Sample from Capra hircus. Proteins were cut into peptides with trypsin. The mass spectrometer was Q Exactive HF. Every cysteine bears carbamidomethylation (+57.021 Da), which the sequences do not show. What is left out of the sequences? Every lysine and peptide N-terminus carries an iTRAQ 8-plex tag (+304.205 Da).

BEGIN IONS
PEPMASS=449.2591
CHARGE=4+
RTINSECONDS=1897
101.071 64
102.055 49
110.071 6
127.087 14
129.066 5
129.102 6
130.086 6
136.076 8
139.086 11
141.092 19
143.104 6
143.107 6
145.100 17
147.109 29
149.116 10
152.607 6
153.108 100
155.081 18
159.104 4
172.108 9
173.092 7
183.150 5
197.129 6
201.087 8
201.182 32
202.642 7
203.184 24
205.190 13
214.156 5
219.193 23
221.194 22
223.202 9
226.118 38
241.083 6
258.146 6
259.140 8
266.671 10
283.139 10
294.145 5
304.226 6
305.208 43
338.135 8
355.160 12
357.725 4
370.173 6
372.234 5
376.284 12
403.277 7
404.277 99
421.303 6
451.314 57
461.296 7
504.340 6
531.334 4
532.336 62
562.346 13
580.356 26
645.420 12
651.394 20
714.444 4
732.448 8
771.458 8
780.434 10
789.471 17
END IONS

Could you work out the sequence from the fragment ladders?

From precursor m/z 449.2591 and charge 4+, the neutral mass comes to 1793.007 Da.

Reading the y ions from the C-terminus, with water plus a proton (19.018) as the start:
y1 451.314: +432.296 = K(+304.21)
y2 580.356: +129.042 = E
y3 651.394: +71.038 = A
y4 780.434: +129.040 = E
Subtract the last y ion from the whole peptide (MH+): 1013.58 = a gap, left open

b ladder (N-terminus first), start = proton (1.007):
b1 404.277: +403.270 = V with the terminal +304.21
b2 532.336: +128.059 = Q
b3 645.420: +113.084 = L/I
b4 732.448: +87.028 = S
b5 789.471: +57.023 = G

Joining the ladders at b 789.471 and y 780.434: 225.12 = a mass that would fit P + Q

These singly charged ions give only part of the sequence: VQLSG[225.12]EAEK. I and L are not distinguished.

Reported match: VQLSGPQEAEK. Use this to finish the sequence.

Gap 225.12 -> PQ (225.111)
The peptide's calculated mass is 1793.014 Da.

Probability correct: 99%
Assigned peaks:
ion	m/z
y(1)	451.31
y(2)	580.36
y(3)	651.39
y(4)	780.43
b(1)	404.28
b(2)	532.34
b(3)	645.42
b(4)	732.45
b(5)	789.47
y(2)-H2O	562.35
b(4)-H2O	714.44
b(5)-H2O	771.46
a(1)	376.28
a(2)	504.34
GPQ internal	283.14
PQE internal	355.16
Imm-Q	101.07
Imm-E	102.06
intact tag	305.21